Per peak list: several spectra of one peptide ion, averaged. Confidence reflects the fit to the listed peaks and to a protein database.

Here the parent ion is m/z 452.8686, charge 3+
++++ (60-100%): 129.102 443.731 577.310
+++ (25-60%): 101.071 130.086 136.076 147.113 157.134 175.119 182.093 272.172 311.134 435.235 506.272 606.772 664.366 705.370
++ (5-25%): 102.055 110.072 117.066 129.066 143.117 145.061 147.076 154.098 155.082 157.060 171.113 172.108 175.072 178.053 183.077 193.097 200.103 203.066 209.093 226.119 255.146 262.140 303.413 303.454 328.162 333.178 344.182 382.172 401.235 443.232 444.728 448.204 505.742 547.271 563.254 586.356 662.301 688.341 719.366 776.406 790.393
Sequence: GSSDGYKDVDADK (0.99)
Modified residues: none
Chemical formula: C55H85N15O25
Explained intensity: 29%
Order taken from the database: G1-S2, G5-Y6
Explained peaks: {"a2+": 117.066, "y1-H2O+": 129.102, "y1-NH3+": 130.086, "imm Y": 136.076, "b2+": 145.061, "y1+": 147.113, "y2+": 262.140, "y3+": 333.178, "y4+": 448.204, "y9++": 505.742, "y5+": 547.271, "y10++": 563.254, "y11++": 606.772, "y6+": 662.301, "y7+": 790.393}

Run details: This sample is of Escherichia coli origin. The method of fragmentation was HCD.